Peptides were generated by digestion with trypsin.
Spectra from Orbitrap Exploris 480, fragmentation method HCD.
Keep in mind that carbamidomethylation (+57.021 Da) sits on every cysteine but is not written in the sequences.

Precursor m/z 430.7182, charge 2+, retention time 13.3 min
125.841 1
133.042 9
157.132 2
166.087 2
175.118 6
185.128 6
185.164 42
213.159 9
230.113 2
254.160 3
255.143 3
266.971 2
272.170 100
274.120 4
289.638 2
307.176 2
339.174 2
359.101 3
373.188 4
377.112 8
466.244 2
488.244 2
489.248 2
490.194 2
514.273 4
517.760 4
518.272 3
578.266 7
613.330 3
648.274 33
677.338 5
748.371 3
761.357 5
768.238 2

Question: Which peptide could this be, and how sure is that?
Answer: VICTDPR, 0.99

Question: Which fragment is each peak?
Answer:
ion	m/z
immonium C(cam)	133.042
y1	175.118
a2	185.164
b2	213.159
y2-H2O	254.160
y2-NH3	255.143
y2	272.170
int IC	274.120
int CTD-H2O	359.101
b3	373.188
int CTD	377.112
y4	488.244
int ICTD	490.194
y5	648.274
y6	761.357

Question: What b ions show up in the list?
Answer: b2 and b3.